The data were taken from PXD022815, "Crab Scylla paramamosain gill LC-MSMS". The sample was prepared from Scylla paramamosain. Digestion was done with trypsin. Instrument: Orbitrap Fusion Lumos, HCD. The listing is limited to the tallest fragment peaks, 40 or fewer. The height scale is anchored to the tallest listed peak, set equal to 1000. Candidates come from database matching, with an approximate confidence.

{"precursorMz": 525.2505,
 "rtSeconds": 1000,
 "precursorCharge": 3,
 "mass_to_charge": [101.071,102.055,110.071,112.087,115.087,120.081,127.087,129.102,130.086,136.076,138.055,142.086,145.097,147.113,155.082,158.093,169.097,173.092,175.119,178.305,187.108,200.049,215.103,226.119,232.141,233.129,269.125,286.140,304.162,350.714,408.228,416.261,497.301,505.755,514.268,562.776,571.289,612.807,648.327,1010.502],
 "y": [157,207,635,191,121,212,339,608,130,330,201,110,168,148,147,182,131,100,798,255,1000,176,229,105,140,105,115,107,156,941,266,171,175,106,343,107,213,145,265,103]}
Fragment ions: y1 +R (175.119); y2 +G (232.141); y4 +AI (416.261); y6++ +QR (350.714); y7++ +D (408.228); y9++ +PD (514.268); y10++ +N (571.289); b2 +DV (215.103); b3 +A (286.140); y1-NH3 (158.093); y9-NH3 (1010.502); y9-NH3++ (505.755); y10-NH3++ (562.776); a2 (187.108); Q immonium (101.071); R-NH3 immonium (112.087)
Putative IDs:
* DVAM(ox)NPDDQRAIGR (prob. 99%)
Modified residues: oxidation on M4 | Monoisotopic mass: 1572.7315 Da | Share of listed intensity explained: 50% | Bonds covered: 9 of 13 | Protein: Vinculin (O3P69_016354, A0AAW0TDW0) | Position in protein: 696-709 | Order not shown by the fragments: D1-V2, P6-D7, Q9-R10, A11-I12